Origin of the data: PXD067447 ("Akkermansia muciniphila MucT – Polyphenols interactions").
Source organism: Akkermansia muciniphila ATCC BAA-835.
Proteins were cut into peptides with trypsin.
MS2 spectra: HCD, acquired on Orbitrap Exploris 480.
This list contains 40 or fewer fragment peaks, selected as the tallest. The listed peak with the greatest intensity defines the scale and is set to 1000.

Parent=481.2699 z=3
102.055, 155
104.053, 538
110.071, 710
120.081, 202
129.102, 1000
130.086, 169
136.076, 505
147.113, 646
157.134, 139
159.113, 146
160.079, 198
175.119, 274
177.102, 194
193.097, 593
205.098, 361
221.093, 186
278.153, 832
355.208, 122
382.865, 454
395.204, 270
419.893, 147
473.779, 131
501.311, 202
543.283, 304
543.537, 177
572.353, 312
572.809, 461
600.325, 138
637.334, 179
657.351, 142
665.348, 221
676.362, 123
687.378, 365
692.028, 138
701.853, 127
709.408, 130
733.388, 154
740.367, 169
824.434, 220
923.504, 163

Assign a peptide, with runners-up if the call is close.
KNYIVDHALNVR [secure, 99%]

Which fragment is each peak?
  110.071 imm(H)
  136.076 imm(Y)
  175.119 y1
  355.208 y6++
  501.311 y4
  572.353 y5
  600.325 y10++
  657.351 y11++
  709.408 y6
  733.388 b6
  824.434 y7
  923.504 y8

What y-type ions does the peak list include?
y1, y4, y5, y6, y7, y8, y10 and y11.

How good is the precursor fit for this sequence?
Calculation gives m/z 481.2685, hence an error of +2.9 ppm.